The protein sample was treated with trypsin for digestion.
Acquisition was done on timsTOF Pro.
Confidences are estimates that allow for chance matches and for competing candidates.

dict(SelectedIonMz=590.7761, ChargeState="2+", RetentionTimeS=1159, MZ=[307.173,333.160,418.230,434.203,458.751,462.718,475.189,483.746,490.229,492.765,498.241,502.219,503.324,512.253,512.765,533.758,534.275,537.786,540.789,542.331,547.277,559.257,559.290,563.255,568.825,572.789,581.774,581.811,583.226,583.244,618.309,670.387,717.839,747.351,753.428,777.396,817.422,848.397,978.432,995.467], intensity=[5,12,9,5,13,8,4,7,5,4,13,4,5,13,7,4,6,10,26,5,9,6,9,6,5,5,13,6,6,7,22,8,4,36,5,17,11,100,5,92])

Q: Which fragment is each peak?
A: y4+ at 418.230, y5+ at 547.277, y6+ at 618.309, y7+ at 747.351, y8+ at 848.397, y9+ at 995.467, y9++ at 498.241, y10++ at 533.758, b3+ at 333.160, b4+ at 434.203, b5+ at 563.255, y9-NH3+ at 978.432, precursor-H2O++ at 581.774

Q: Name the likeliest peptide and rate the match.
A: [+57.0215]-GAFTEAEAEAK
Certainty: 0.85
Not ruled out: other (prob. 0.15)

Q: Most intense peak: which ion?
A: m/z 848.397 represents y8+, namely the last 8 residues (TEAEAEAK), charge 1+.

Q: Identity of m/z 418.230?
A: For m/z 418.230, the assignment is y4+: the last 4 residues (AEAK), charge 1+.